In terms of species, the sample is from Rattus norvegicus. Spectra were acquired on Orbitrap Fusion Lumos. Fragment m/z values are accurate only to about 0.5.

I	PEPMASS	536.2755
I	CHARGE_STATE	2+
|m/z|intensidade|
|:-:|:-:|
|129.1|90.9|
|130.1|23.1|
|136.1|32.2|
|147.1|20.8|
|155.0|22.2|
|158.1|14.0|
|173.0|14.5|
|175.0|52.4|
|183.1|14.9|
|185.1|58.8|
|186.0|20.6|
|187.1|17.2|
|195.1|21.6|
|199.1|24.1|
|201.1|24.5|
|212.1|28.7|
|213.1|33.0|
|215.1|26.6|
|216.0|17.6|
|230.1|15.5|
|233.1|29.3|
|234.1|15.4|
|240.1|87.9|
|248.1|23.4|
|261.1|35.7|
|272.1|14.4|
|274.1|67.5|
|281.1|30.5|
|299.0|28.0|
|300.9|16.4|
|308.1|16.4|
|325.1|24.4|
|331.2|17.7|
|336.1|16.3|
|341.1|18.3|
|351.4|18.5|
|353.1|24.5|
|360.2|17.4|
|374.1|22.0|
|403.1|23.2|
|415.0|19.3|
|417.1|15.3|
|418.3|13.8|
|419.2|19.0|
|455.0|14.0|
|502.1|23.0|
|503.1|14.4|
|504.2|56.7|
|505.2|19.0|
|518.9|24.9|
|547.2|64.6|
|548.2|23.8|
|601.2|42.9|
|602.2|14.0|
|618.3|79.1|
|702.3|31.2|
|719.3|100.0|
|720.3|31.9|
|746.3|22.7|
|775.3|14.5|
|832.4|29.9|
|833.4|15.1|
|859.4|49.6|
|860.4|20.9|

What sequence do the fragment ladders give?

The neutral mass of the precursor (m/z 536.2755, 2+) is 1070.536 Da.

y ions read from the C-terminal end; the starting point is water plus a proton (19.018):
y1 175.0: +156.0 = R
y2 274.1: +99.1 = V
y3 403.1: +129.0 = E
y4 504.2: +101.1 = T
y5 618.3: +114.1 = N
y6 719.3: +101.0 = T
y7 832.4: +113.1 = L/I
The last y ion falls 239.1 short of MH+, which corresponds to residues not identified by this step

In the b series, reading runs from the N-terminus and begins at a proton (1.007):
b(n) 240.1: +239.1 = residues not identified by this step
b(n) 353.1: +113.0 = L/I

So far the sequence reads <gap 239.1>LTNTEVR, with masses in place of the unread parts. Leu and Ile weigh the same, so both are written L.

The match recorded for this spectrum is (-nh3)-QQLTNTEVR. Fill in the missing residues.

- (-nh3)-QQ: calculated 239.091, observed 239.1
Whole peptide: calculated 1070.536 Da, measured 1070.536.

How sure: almost certain, 99%
Fragment assignments: 175.0 (y1); 274.1 (y2); 403.1 (y3); 504.2 (y4); 618.3 (y5); 719.3 (y6); 360.2 (y6 2+); 832.4 (y7); 240.1 (b2); 353.1 (b3); 158.1 (y1-NH3); 336.1 (b3-NH3); 212.1 (a2); 325.1 (a3); 505.2 (y4 M+1); 720.3 (y6 M+1); 833.4 (y7 M+1)